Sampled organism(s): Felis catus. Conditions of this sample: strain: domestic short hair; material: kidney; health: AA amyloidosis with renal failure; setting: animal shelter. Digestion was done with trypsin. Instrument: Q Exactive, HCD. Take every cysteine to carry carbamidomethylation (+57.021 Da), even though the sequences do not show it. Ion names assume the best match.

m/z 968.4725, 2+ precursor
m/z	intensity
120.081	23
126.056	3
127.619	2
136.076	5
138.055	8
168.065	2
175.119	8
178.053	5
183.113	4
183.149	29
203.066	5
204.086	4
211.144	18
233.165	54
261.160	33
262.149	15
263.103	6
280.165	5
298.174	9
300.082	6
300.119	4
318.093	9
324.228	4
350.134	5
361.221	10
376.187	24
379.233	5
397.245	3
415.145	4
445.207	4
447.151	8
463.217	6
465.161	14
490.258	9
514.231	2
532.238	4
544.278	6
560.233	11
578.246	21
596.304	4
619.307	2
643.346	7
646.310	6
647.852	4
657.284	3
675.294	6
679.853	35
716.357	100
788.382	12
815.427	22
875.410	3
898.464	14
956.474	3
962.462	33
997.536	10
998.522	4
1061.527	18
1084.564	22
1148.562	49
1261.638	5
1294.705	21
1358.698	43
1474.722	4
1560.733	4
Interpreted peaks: 716.357 [y6+], 233.165 [a2+], 1148.562 [y10+], 1358.698 [y12+], 679.853 [y12++], 962.462 [y8+], 261.160 [b2+], 183.149 [PI-CO internal], 376.187 [b3+], 120.081 [imm(F)], 815.427 [y7+], 1084.564 [y10-CH4SO+], 1294.705 [y12-CH4SO+], 578.246 [b5+], 1061.527 [y9+], 211.144 [PI internal], 262.149 [y2+], 898.464 [y8-CH4SO+], 465.161 [FDSD internal], 788.382 [b7+], 560.233 [b5-H2O+], 361.221 [y3+], 997.536 [y9-CH4SO+], 318.093 [DSD internal], 490.258 [y4+], 298.174 [PIS internal], 175.119 [y1+], 643.346 [PISVM(+15.99)V internal], 675.294 [b6+], 263.103 [FD internal], 300.082 [DSD-H2O internal], 544.278 [PISVM(+15.99) internal], 463.217 [b4+], 1261.638 [y11+], 350.134 [FDS internal], 280.165 [PIS-H2O internal], 203.066 [DS internal], 647.852 [y12-CH4SO++], 445.207 [b4-H2O+], 300.119 [SDP internal], 415.145 [DSDP internal], 875.410 [b8+], 397.245 [PISV internal], 956.474 [b9-H2O+], 657.284 [b6-H2O+], 619.307 [y5+]
Best match: LFDSDPISVM(+15.99)VPEEVSR
Reliability: 99%
Modified residues: oxidation on M10
Calculated monoisotopic mass: 1934.9295 Da
Matched intensity: 91%
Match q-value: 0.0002
Residues the ladder does not order: L1-F2